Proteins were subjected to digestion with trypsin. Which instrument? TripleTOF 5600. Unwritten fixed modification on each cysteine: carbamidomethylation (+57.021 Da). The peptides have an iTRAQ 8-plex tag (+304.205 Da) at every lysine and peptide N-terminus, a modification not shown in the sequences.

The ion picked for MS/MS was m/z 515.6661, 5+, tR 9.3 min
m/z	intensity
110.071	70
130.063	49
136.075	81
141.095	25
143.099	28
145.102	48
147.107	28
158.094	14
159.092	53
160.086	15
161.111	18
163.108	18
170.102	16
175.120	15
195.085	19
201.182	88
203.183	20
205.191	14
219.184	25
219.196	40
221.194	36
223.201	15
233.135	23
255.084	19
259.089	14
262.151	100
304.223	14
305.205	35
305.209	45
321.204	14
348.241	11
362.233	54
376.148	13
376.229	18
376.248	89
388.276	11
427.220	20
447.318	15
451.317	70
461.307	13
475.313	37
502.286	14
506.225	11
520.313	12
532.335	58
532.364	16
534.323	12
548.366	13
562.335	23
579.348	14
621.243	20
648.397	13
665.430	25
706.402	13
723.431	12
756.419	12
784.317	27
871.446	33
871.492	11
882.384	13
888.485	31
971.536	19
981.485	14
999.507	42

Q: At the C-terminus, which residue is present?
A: Arginine, written R.

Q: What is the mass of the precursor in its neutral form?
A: It is 2573.294 Da, since (m/z − 1.00728) × 5 gives that value.

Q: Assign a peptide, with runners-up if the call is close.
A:
#1 GIGHSDQVYKPYDEN(deam)SR (firm)

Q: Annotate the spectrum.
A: 175.12 -> y1, 262.15 -> y2, 506.23 -> y4, 621.24 -> y5, 784.32 -> y6, 362.23 -> b1, 475.31 -> b2, 532.34 -> b3, 756.42 -> b5, 871.45 -> b6, 999.51 -> b7, 158.09 -> y1-NH3, 427.22 -> b6-H2O^2+, 981.49 -> b7-H2O, 447.32 -> a2, 376.15 -> int. PYD, 110.07 -> imm. H, 136.08 -> imm. Y, 305.21 -> tag ion

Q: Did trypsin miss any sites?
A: None present.